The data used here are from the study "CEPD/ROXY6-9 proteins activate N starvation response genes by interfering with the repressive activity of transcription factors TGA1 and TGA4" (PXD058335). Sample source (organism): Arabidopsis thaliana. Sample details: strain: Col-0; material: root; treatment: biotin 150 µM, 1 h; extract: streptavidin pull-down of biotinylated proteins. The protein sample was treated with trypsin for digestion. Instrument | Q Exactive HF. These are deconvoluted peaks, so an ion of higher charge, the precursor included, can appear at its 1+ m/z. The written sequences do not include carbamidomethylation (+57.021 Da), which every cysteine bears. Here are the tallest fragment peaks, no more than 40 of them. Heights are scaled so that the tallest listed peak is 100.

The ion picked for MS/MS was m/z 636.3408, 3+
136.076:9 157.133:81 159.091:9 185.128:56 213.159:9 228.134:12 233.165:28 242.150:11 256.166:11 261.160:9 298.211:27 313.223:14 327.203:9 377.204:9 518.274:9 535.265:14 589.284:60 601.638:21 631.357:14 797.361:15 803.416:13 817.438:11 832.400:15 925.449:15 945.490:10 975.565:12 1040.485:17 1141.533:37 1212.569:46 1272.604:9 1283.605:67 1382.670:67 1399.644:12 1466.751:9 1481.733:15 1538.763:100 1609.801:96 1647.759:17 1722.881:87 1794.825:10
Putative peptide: AILAGVVAATDKFDCLSR (0.99)
Chemical formula: C83H139N23O26S; Precursor mass error: +1.2 ppm; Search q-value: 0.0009
Fragment ions:
157.13: a2
185.13: b2
228.13: int AGV
242.15: int LAG
256.17: int GVV
298.21: b3
327.20: int AGVV
535.27: y4
797.36: y6
925.45: y7
1040.49: y8
1141.53: y9
1212.57: y10
1283.61: y11
1382.67: y12
1481.73: y13
1538.76: y14
1609.80: y15
1722.88: y16